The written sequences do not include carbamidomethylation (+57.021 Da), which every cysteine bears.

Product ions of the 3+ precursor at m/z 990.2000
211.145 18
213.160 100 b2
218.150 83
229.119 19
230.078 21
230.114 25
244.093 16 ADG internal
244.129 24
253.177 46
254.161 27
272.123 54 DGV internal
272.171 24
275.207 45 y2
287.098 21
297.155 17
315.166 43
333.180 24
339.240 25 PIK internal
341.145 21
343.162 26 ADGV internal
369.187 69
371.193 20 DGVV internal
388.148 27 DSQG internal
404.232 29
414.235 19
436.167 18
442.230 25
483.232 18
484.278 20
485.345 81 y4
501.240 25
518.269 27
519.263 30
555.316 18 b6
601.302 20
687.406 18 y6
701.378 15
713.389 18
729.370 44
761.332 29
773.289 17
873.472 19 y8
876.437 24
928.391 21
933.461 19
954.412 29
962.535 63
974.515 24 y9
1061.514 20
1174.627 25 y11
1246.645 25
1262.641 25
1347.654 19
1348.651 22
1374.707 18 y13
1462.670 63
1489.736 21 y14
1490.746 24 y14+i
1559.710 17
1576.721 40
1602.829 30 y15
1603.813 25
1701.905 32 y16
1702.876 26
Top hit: VIADGVVIDSQGIVLDEASLTGESDPIKK
How sure: highly likely, 90%
Modifications: none; Calculated mass: 2967.5652 Da; Precursor error: +4.4 ppm; Matched intensity: 33%; From protein: Calcium-transporting ATPase (CHLRE_02g145100v5, A0A2K3E3U6); Position in protein: 196-224; Taxon: Chlamydomonas reinhardtii; Neutral mass: 2967.578 Da; Residues whose order the peaks leave open: V1-I2, A3-V6, V7-I13, E17-A18, S19-L20, G22-E23, S24-D25, P26-I27

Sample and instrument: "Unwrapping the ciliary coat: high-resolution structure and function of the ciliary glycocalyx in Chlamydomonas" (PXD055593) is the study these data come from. This sample is of Chlamydomonas reinhardtii origin. The sample: strain: M32; genotype: wild type; material: isolated cilia. Digest: trypsin. Setup: Q Exactive HF, HCD.